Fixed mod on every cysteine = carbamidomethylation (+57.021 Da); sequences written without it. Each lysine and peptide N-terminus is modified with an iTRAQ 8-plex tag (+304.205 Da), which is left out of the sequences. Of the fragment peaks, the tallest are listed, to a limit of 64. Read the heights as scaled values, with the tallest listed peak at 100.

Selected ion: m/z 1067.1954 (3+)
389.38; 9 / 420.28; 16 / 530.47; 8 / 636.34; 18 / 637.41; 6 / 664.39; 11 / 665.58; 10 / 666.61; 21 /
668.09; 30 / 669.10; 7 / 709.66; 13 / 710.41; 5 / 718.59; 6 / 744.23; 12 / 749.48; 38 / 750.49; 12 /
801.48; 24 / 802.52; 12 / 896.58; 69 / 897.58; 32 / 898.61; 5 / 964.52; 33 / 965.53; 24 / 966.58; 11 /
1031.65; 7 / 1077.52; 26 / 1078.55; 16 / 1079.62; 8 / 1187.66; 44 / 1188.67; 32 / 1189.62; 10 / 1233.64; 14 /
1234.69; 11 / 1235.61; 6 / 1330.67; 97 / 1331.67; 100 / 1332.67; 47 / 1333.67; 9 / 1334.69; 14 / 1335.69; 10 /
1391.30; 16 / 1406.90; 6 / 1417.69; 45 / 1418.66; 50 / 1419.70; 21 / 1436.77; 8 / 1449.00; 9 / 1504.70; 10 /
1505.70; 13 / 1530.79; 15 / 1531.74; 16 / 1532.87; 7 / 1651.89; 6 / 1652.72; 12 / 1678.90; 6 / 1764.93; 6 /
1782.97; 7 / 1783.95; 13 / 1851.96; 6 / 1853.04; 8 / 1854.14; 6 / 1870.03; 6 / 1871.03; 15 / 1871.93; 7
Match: DSEIFYQFTSFLSPGVIYHCDLTR
Posterior probability: 99%
Mods: only the fixed ones
Elemental formula: C140[13C]7H215N34[15N]O43S
Calculated monoisotopic mass: 3198.5639 Da
Precursor error: +0.1 ppm
Cleavages seen: 15 of 23
Measured neutral mass: 3198.564 Da
Ions assigned: 1331.67 (y11+ 13C) | 1330.67 (y11+) | 896.58 (b5+) | 1418.66 (b9-NH3+) | 1417.69 (y12+) | 1187.66 (b7+) | 749.48 (b4+) | 964.52 (y7+) | 897.58 (b5+ 13C) | 1188.67 (b7+ 13C) | 668.09 (b8++) | 1077.52 (y8+) | 801.48 (y6+) | 965.53 (y7+ 13C) | 1419.70 (b9-NH3+ 13C) | 636.34 (b3+) | 420.28 (b1+) | 1078.55 (y8+ 13C) | 1531.74 (y13+ 13C) | 1530.79 (y13+) | 1334.69 (b8+) | 1233.64 (y10+) | 709.66 (y12++) | 1505.70 (b10-NH3+) | 802.52 (y6+ 13C) | 1652.72 (b11-NH3+) | 750.49 (b4+ 13C) | 664.39 (y5+) | 1234.69 (y10+ 13C) | 1335.69 (b8+ 13C) | 389.38 (y3+) | 1853.04 (b13-H2O+ 13C) | 1031.65 (a6+) | 1782.97 (b12+) | 1851.96 (b13-H2O+) | 1651.89 (b11-H2O+) | 637.41 (b3+ 13C) | 1870.03 (b13+)

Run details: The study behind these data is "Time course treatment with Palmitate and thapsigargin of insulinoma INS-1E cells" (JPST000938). The sample originates from Rattus rattus. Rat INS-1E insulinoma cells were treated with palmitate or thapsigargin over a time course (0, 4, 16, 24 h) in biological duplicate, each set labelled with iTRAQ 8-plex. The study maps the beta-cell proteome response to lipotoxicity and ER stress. Experimental condition: material: INS-1E insulinoma cells; strain: INS-1E. Peptides were generated by digestion with trypsin. These are CID spectra acquired on LTQ Orbitrap Velos. MS2 resolution: low (0.5 m/z tolerance).